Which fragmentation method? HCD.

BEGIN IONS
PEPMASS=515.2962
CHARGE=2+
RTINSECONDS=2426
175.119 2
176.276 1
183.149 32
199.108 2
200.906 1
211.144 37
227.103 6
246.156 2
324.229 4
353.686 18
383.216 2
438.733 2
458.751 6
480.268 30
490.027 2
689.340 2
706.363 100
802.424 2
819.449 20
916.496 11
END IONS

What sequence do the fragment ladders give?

The neutral mass calculated from the precursor m/z 515.2962 and charge 2+ is 1028.578 Da.

y-ion series, C-terminus onward, starting at 19.018 (water plus a proton):
y1 175.119: +156.101 = R
y2 246.156: +71.037 = A
y3 383.216: +137.060 = H
y4 480.268: +97.052 = P
y6 706.363: +226.095 = a gap that may be E + P (this step gives no order)
y7 819.449: +113.086 = L/I
y8 916.496: +97.047 = P
Final y -> MH+: 113.09 = L/I

b ions read from the N-terminal end; the starting point is a proton (1.007):
b2 211.144: +210.137 = a gap that may be L/I + P (this step gives no order)
b3 324.229: +113.085 = L/I

Putting the steps together: LPL<gap 226.095>PHAR. This is not a full sequence. L is written for L/I.

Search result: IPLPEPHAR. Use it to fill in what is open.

The gap of 226.095 is PE, calculated 226.095.
Its calculated mass is 1028.577 Da, and the precursor gives 1028.578.

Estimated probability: 0.99
Assigned peaks:
175.119,y1+
183.149,a2+
199.108,PE-CO internal
211.144,b2+
227.103,PE internal
246.156,y2+
324.229,b3+
353.686,y6++
383.216,y3+
458.751,y8++
480.268,y4+
689.340,y6-NH3+
706.363,y6+
802.424,y7-NH3+
819.449,y7+
916.496,y8+